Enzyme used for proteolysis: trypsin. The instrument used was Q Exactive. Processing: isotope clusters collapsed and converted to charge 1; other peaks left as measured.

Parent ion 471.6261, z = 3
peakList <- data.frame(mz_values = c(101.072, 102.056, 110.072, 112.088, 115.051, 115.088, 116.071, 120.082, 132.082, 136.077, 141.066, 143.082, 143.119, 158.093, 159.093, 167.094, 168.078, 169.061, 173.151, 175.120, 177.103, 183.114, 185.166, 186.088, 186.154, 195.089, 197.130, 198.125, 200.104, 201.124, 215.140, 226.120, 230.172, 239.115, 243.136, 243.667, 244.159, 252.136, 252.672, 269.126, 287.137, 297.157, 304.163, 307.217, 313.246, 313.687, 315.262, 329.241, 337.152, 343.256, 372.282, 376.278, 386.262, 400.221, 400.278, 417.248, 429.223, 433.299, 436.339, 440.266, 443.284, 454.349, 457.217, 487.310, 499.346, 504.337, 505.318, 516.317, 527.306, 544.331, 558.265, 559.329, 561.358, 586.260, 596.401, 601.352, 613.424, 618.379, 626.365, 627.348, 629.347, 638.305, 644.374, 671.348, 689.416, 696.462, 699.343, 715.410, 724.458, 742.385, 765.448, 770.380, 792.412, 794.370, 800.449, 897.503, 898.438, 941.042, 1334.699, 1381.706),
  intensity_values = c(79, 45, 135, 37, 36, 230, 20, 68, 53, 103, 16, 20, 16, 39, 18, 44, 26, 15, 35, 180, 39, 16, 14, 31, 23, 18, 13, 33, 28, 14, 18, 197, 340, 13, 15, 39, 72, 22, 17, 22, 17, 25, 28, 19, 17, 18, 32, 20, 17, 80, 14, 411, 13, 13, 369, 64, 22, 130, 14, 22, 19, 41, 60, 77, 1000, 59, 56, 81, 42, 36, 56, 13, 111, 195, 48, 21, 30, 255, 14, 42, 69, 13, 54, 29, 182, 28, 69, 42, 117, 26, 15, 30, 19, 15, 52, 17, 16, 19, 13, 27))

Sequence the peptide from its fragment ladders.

The precursor sits at m/z 471.6261 with charge 3+, so the neutral mass is 1411.856 Da.

y ladder from the C-terminus, baseline water + proton = 19.018:
y1 376.278: +357.260 = K(+229.16)
y2 504.337: +128.059 = Q
y3 561.358: +57.021 = G
y4 618.379: +57.021 = G
y5 689.416: +71.037 = A
Interval from the last y ion to the full peptide (MH+): 723.45 = unidentified residues

Here is the b series, read from the N-terminus and starting from a proton (1.007):
b1 343.256: +342.249 = L/I with the terminal +229.16
b2 400.278: +57.022 = G
b3 499.346: +99.068 = V
b4 596.401: +97.055 = P
b5 724.458: +128.057 = Q

Matched peptide: (tmt)-LGVPQAGGQK(tmt). Calculated mass: 1411.855 Da. The ladders do not distinguish L from I.

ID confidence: 99%
Labelled peaks:
101.072: immonium Q
115.051: internal GG
158.093: internal GQ-CO
186.088: internal GQ
197.130: internal VP
198.125: internal PQ-CO
200.104: internal QA
226.120: internal PQ
230.172: whole tag
244.159: y2-NH3++
252.672: y2++
297.157: internal PQA
315.262: a1
343.256: b1
372.282: a2
376.278: y1
400.278: b2
487.310: y2-NH3
499.346: b3
504.337: y2
544.331: y3-NH3
561.358: y3
596.401: b4
601.352: y4-NH3
618.379: y4
689.416: y5
696.462: a5
724.458: b5
800.449: y6-NH3
897.503: y7-NH3